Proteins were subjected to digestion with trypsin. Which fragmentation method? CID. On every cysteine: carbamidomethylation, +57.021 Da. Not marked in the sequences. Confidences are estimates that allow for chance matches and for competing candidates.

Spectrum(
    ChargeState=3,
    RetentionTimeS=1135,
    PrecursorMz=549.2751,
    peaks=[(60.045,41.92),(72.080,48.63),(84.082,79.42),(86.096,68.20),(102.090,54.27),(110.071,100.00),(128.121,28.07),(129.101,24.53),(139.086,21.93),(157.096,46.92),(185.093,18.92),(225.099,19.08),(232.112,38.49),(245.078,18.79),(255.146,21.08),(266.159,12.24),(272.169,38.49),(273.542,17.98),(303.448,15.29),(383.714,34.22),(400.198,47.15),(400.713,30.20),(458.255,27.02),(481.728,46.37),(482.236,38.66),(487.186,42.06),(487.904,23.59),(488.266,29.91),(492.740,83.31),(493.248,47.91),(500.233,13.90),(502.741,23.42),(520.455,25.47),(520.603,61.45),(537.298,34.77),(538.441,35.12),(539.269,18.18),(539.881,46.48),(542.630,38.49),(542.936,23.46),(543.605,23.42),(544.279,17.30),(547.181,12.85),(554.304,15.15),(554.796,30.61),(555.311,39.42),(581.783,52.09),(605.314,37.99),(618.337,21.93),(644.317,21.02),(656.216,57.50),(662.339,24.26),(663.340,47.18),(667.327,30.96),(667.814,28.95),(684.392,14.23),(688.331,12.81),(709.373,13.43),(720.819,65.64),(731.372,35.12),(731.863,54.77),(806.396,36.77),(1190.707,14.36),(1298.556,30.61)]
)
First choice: SPKLEEYHGFWPR
Posterior probability: 99%
Calculated monoisotopic mass: 1644.8049 Da | Share of listed intensity explained: 38% | Bond coverage: 9 of 12 | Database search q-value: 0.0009 | Measured neutral mass: 1644.803 Da
Fragment matches:
272.169 → y2
458.255 → y3
605.314 → y4
662.339 → y5
400.198 → y6++
481.728 → y7++
667.327 → y10++
731.372 → y11++
185.093 → b2
157.096 → b3++
555.311 → b5
492.740 → b8++
255.146 → y2-NH3
537.298 → b5-H2O
60.045 → a1
543.605 → parent-NH3+++
84.082 → K-NH3 immonium
86.096 → L/I immonium
110.071 → H immonium